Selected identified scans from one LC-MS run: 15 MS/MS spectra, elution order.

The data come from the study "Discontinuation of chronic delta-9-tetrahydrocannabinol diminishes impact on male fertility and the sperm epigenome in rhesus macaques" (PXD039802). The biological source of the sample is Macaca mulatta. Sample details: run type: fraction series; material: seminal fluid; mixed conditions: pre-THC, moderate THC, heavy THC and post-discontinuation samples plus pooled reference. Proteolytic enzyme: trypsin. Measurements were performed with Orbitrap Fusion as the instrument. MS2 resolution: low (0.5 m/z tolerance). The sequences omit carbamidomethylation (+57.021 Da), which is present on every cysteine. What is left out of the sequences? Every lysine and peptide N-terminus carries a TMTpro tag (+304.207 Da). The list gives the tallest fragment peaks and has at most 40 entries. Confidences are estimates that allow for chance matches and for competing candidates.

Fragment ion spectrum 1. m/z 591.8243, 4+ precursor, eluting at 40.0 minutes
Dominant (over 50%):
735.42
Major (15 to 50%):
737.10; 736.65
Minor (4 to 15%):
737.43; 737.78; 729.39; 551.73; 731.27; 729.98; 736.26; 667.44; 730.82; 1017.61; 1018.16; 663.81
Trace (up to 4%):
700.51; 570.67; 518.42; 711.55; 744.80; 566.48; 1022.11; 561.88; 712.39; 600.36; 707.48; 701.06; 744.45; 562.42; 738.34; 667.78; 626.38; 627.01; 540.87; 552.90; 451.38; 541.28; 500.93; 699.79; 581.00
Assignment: ANKISYQSSSTEERR
Assignment confidence: 90%
Explained intensity: 1% | Order not shown by the fragments: A1-Q7, S8-R15
Ions assigned: 707.48 -> b7^2+

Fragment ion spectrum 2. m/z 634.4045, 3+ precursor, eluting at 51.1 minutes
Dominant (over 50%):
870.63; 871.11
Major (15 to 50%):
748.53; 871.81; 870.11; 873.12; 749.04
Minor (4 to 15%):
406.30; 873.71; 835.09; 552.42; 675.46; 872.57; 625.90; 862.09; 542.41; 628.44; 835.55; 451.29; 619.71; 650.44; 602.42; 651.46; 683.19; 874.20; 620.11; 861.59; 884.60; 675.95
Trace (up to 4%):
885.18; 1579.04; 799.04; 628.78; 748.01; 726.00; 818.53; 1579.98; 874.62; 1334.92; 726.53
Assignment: TPVSEKVTK
Assignment confidence: 99%
Explained intensity: 22% | Order not shown by the fragments: P2-V3, S4-E5
Ions assigned: 406.30 -> b1, 451.29 -> y1, 542.41 -> y4^2+, 552.42 -> y2, 602.42 -> b3, 625.90 -> b6^2+, 628.44 -> prec-H2O^3+, 650.44 -> y6^2+, 675.46 -> b7^2+, 726.00 -> b8^2+, 748.53 -> y8^2+, 818.53 -> b5

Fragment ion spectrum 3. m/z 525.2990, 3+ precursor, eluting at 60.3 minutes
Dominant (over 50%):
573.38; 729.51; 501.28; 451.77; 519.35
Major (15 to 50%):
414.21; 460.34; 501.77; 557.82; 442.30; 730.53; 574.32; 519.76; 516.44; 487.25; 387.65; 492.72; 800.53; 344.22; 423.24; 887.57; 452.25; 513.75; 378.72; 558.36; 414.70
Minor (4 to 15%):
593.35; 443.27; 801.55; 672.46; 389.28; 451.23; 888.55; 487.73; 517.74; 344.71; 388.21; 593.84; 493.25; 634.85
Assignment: HMNSAGVLATLR
Assignment confidence: 99%
Explained intensity: 68% | Order not shown by the fragments: M2-N3, V7-L8, T10-R12
Ions assigned: 344.22 -> b3^2+, 387.65 -> b4^2+, 389.28 -> y3, 414.21 -> a1, 423.24 -> b5^2+, 442.30 -> b1, 451.77 -> b6^2+, 460.34 -> y4, 501.28 -> y10^2+ or b7^2+, 519.35 -> prec-H2O^3+, 557.82 -> b8^2+, 573.38 -> y5 or b2, 593.35 -> b9^2+, 634.85 -> b10-H2O^2+, 672.46 -> y6, 729.51 -> y7, 730.53 -> y7 M+1, 800.53 -> y8, 801.55 -> y8 M+1, 887.57 -> y9, 888.55 -> y9 M+1

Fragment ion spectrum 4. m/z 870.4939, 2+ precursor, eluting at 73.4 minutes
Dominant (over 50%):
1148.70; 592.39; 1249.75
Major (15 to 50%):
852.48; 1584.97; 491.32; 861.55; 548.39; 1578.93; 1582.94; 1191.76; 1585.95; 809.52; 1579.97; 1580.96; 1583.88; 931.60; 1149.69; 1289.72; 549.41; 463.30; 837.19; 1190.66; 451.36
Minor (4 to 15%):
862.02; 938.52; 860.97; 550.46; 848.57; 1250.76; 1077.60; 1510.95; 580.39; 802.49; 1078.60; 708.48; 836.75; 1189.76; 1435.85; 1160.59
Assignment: WTPLETQEK
Assignment confidence: 99%
Explained intensity: 50% | Order not shown by the fragments: P3-L4
Ions assigned: 451.36 -> y1, 463.30 -> a1, 491.32 -> b1, 580.39 -> y2, 592.39 -> b2, 708.48 -> y3, 802.49 -> b4, 809.52 -> y4, 861.55 -> prec-H2O^2+, 931.60 -> b5, 938.52 -> y5, 1148.70 -> y7, 1149.69 -> y7 M+1, 1160.59 -> b7, 1249.75 -> y8, 1250.76 -> y8 M+1, 1289.72 -> b8

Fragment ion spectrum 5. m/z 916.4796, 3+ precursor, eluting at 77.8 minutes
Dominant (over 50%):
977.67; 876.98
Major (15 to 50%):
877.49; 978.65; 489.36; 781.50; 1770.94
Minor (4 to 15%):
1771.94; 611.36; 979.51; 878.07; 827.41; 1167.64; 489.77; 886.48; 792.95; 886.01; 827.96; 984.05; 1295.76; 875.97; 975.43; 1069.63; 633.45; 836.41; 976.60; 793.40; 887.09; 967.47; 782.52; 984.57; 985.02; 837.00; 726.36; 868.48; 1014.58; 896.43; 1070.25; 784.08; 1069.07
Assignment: SQISSCSLQSSDSVPVGLCK
Assignment confidence: 90%
Explained intensity: 71% | Order not shown by the fragments: S1-I3, S5-C6, S7-L8, S10-D12, P15-V16, G17-L18, C19-K20
Ions assigned: 489.36 -> y6^2+, 611.36 -> y2, 633.45 -> b3, 726.36 -> b11-H2O^2+, 781.50 -> y4, 782.52 -> y4 M+1, 784.08 -> b12-H2O^2+, 792.95 -> b12^2+, 827.41 -> b13-H2O^2+, 836.41 -> b13^2+, 876.98 -> b14-H2O^2+, 886.01 -> b14^2+, 967.47 -> b6, 977.67 -> y6, 978.65 -> y6 M+1, 984.05 -> b16^2+, 1014.58 -> y16^2+, 1069.07 -> b18^2+, 1167.64 -> b8, 1295.76 -> b9, 1770.94 -> b14, 1771.94 -> b14 M+1

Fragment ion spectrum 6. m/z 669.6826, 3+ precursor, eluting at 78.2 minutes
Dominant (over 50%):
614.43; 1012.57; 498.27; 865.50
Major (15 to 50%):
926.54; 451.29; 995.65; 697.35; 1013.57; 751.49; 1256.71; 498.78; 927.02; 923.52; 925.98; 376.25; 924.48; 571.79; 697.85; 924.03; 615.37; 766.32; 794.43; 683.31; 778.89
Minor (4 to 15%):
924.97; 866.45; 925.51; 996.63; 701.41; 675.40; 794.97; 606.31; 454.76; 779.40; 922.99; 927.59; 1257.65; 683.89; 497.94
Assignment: DGECVFPFHYK
Assignment confidence: 99%
Explained intensity: 66% | Order not shown by the fragments: G2-E3, C4-V5, P7-F8
Ions assigned: 451.29 -> y1, 497.94 -> b6-H2O^2+, 498.27 -> y5^2+, 571.79 -> y6^2+, 606.31 -> b3, 614.43 -> y2, 615.37 -> y2 M+1, 697.35 -> b9^2+, 701.41 -> y8^2+, 751.49 -> y3, 766.32 -> b4 or y9^2+, 778.89 -> b10^2+, 794.43 -> y10^2+, 865.50 -> b5, 866.45 -> b5 M+1, 995.65 -> y5, 996.63 -> y5 M+1, 1012.57 -> b6, 1013.57 -> b6 M+1, 1256.71 -> b8, 1257.65 -> b8 M+1

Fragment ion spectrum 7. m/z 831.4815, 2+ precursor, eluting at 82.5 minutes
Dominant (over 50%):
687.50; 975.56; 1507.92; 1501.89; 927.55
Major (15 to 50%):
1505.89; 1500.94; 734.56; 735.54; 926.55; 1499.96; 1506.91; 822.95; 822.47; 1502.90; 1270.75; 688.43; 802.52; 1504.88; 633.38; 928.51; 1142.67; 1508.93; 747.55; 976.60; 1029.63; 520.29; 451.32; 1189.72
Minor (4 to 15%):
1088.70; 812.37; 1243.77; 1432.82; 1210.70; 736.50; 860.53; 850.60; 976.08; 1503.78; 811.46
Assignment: SGALNLDITGQLR
Assignment confidence: 99%
Explained intensity: 37% | Order not shown by the fragments: G2-A3, G10-R13
Ions assigned: 520.29 -> b3, 633.38 -> b4, 687.50 -> y6, 688.43 -> y6 M+1, 747.55 -> b5, 802.52 -> y7, 822.47 -> prec-H2O^2+, 860.53 -> b6, 975.56 -> b7, 1029.63 -> y9, 1088.70 -> b8, 1142.67 -> y10, 1189.72 -> b9, 1270.75 -> y12

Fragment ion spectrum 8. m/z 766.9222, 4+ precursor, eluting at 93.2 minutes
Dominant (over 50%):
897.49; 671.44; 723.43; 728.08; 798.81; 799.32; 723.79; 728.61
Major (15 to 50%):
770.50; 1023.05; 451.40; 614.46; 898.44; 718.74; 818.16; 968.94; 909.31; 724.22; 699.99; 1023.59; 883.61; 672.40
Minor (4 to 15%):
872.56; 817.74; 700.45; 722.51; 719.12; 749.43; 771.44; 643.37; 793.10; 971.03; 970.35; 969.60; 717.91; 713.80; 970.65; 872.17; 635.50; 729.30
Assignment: EQGYDPFKEDLNHLVGYK
Assignment confidence: 90%
Explained intensity: 56% | Protein: Nucleotide triphosphate diphosphatase NUDT15 (NUDT15, I0FT36) | Order not shown by the fragments: E1-D5, P6-N12
Ions assigned: 451.40 -> y1, 614.46 -> y2, 671.44 -> y3, 672.40 -> y3 M+1, 723.43 -> y13^3+, 728.08 -> b13^3+, 770.50 -> y4, 771.44 -> y4 M+1, 798.81 -> b15^3+, 883.61 -> y5, 897.49 -> b5, 898.44 -> b5 M+1, 1023.05 -> b12^2+

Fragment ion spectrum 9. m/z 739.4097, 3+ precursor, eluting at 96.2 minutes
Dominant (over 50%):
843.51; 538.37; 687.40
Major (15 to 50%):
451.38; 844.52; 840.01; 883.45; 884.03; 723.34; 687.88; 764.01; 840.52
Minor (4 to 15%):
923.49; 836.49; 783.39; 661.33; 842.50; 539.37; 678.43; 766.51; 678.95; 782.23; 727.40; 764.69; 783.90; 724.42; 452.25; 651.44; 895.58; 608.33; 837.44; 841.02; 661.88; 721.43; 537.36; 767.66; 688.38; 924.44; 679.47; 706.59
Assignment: FDYIPPVNAEDLSK
Assignment confidence: 99%
Explained intensity: 61% | Order not shown by the fragments: F1-I4, P5-A9
Ions assigned: 451.38 -> y1, 538.37 -> y2, 651.44 -> y3, 661.33 -> b9^2+, 678.43 -> y10-H2O^2+, 687.40 -> y10^2+, 766.51 -> y4, 767.66 -> y4 M+1, 783.39 -> b11^2+, 840.01 -> b12^2+, 843.51 -> b4, 844.52 -> b4 M+1, 883.45 -> b13^2+ or y13^2+, 895.58 -> y5

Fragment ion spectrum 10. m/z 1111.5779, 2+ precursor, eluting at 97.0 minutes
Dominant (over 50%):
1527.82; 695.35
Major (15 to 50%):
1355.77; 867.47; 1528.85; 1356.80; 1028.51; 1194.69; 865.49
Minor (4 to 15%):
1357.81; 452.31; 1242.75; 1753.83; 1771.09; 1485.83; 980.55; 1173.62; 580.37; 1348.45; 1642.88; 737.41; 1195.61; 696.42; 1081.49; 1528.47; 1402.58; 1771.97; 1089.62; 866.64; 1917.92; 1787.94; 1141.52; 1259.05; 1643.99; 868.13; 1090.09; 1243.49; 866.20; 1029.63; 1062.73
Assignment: FQDGDLTLYQSNTFLR
Assignment confidence: 99%
Explained intensity: 76% | Order not shown by the fragments: G4-D5, S11-T13, F14-R16
Ions assigned: 452.31 -> b1, 580.37 -> b2, 695.35 -> b3, 696.42 -> b3 M+1, 737.41 -> y6, 865.49 -> y7, 867.47 -> b5, 980.55 -> b6, 1028.51 -> y8, 1029.63 -> y8 M+1, 1081.49 -> b7, 1141.52 -> y9, 1194.69 -> b8, 1195.61 -> b8 M+1, 1242.75 -> y10, 1355.77 -> y11, 1356.80 -> y11 M+1, 1485.83 -> b10, 1527.82 -> y13, 1642.88 -> y14, 1643.99 -> y14 M+1, 1753.83 -> y15-NH3, 1787.94 -> b13, 1917.92 -> b14-NH3

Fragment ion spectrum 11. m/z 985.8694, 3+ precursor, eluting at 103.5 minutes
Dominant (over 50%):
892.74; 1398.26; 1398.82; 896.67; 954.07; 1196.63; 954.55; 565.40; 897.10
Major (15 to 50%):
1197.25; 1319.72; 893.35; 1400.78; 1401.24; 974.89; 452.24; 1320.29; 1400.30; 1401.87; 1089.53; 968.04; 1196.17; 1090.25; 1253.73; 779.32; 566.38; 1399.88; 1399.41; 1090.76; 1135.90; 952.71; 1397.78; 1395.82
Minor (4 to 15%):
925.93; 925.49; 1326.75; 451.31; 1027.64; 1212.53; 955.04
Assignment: FIPNTDDQIIVALKSEEDSGR
Assignment confidence: 90%
Explained intensity: 19% | Order not shown by the fragments: P3-D7, Q8-V11, A12-K14, S15-E16, E17-R21
Ions assigned: 452.24 -> b1, 565.40 -> b2, 566.38 -> b2 M+1, 779.32 -> y7, 925.49 -> y14^2+, 1089.53 -> b7-H2O or b14^2+, 1196.17 -> y19^2+, 1197.25 -> b16^2+, 1395.82 -> y10

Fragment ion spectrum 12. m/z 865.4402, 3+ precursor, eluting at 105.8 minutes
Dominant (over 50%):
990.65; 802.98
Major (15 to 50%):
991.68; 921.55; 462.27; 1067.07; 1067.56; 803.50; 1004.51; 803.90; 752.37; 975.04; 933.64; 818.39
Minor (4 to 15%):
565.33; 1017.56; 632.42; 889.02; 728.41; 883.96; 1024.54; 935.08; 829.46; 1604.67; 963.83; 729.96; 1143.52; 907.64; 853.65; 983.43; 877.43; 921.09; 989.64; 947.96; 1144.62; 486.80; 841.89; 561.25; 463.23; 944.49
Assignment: LGSDVTLPCGTANWDAAVTWR
Assignment confidence: 90%
Explained intensity: 50% | Order not shown by the fragments: L1-T6, P8-N13, D15-A16, T19-R21
Ions assigned: 462.27 -> y3, 463.23 -> y3 M+1, 561.25 -> y4, 632.42 -> y5, 729.96 -> b12-H2O^2+, 802.98 -> y14^2+, 818.39 -> y7, 877.43 -> b6, 889.02 -> b14^2+, 990.65 -> b7, 991.68 -> b7 M+1, 1004.51 -> y8, 1067.07 -> b18^2+, 1604.67 -> y14

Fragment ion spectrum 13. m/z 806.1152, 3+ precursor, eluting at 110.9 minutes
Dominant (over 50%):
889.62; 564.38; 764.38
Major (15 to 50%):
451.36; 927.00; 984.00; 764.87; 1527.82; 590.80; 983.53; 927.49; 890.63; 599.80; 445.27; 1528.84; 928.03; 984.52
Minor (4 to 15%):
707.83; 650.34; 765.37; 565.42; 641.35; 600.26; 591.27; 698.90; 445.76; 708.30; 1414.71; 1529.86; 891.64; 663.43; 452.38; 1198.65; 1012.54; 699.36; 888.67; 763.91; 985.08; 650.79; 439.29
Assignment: YSAWAESVTDLPEVIK
Assignment confidence: 90%
Explained intensity: 72% | Order not shown by the fragments: Y1-E6, S7-V8, P12-E13
Ions assigned: 445.27 -> y5^2+, 451.36 -> y1, 452.38 -> y1 M+1, 564.38 -> y2, 565.42 -> y2 M+1, 590.80 -> b8-H2O^2+, 599.80 -> b8^2+, 641.35 -> b9-H2O^2+, 650.34 -> b9^2+, 663.43 -> y3, 698.90 -> b10-H2O^2+, 707.83 -> b10^2+, 764.38 -> b11^2+, 889.62 -> y5, 890.63 -> y5 M+1, 927.00 -> b14^2+, 984.00 -> b15^2+, 1012.54 -> b6, 1198.65 -> b8, 1414.71 -> b10, 1527.82 -> b11, 1528.84 -> b11 M+1

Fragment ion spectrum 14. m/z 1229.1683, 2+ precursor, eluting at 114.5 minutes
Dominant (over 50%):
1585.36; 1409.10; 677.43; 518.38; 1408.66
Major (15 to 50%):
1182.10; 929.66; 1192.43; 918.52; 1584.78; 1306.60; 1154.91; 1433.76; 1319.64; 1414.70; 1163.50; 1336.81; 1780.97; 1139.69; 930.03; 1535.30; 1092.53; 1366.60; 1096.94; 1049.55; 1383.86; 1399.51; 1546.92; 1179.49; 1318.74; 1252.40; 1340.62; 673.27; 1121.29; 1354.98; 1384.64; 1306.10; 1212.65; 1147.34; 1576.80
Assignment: EQLQDMGLVDLFSPEK
Assignment confidence: 90%
Explained intensity: 25% | Order not shown by the fragments: E1-D5, G7-V9, F12-S13, P14-K16
Ions assigned: 677.43 -> y3, 918.52 -> b5, 1049.55 -> b6, 1139.69 -> y7, 1318.74 -> b9, 1408.66 -> y10, 1433.76 -> b10, 1546.92 -> b11, 1780.97 -> b13

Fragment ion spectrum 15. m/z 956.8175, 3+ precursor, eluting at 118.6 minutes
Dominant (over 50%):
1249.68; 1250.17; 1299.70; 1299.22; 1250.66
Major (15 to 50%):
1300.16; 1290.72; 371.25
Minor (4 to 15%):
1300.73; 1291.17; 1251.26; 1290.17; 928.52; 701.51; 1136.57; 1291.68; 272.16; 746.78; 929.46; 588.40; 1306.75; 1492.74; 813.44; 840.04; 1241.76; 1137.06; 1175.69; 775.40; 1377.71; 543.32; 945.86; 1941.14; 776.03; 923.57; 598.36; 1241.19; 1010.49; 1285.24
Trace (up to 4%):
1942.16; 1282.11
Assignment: ALVIGGEACMWGEYVDNTNLVPR
Assignment confidence: 90%
Explained intensity: 43% | Order not shown by the fragments: A1-V3, G5-C9, Y14-V15, N17-T18, N19-L20, P22-R23
Ions assigned: 272.16 -> y2, 371.25 -> y3, 588.40 -> b3, 598.36 -> y5, 701.51 -> b4, 746.78 -> b11^2+, 775.40 -> b12^2+, 813.44 -> y7, 840.04 -> b13^2+, 928.52 -> y8, 929.46 -> y8 M+1, 1010.49 -> y9-NH3, 1175.69 -> b9, 1249.68 -> b20^2+, 1290.17 -> b21-H2O^2+, 1299.22 -> b21^2+, 1306.75 -> b10, 1492.74 -> b11, 1941.14 -> b15, 1942.16 -> b15 M+1